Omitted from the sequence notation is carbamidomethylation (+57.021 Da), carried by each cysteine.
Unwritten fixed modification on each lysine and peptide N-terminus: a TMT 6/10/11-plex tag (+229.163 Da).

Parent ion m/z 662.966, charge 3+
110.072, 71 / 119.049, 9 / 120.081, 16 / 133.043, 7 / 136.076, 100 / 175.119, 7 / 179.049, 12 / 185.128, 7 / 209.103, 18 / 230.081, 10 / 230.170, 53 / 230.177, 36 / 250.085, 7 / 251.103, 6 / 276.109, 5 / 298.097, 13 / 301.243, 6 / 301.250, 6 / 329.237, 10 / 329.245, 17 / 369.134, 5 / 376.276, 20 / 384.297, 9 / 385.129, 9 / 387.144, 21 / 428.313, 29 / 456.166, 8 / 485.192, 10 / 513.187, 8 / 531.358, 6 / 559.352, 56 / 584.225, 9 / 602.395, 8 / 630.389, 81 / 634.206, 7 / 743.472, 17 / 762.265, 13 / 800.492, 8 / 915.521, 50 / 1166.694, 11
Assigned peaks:
m/z 179.049: y1+
m/z 250.085: y2+
m/z 387.144: y3+
m/z 634.206: y5+
m/z 762.265: y7+
m/z 329.237: b1+
m/z 428.313: b2+
m/z 559.352: b3+
m/z 630.389: b4+
m/z 743.472: b5+
m/z 800.492: b6+
m/z 915.521: b7+
m/z 369.134: y3-H2O+
m/z 301.243: a1+
m/z 531.358: a3+
m/z 602.395: a4+
m/z 185.128: int(AL)
m/z 209.103: int(HA)
m/z 298.097: int(CH)
m/z 385.129: int(SCH)
m/z 456.166: int(ASCH)
m/z 110.072: H immonium
m/z 133.043: C(cam) immonium
m/z 136.076: Y immonium
m/z 230.170: cleaved tag
Proposed sequence: VVMALGDYM[Oxidation]GASCHAC
Reliability: 99%
Calculated mass: 1985.8671 Da | Cleavages seen: 12 of 15 | From protein: Eukaryotic initiation factor 4A-I (EIF4A1, P60842) | Position in protein: 119-134 | Order not fixed by the main ion series: Y8-M9, G10-A11, S12-C13

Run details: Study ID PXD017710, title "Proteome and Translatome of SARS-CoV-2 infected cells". Sample organism: Homo sapiens. Sample conditions: run type: fraction series; material: cells; fraction: 7. The protease used was trypsin. Fragmentation: HCD; instrument: Q Exactive HF.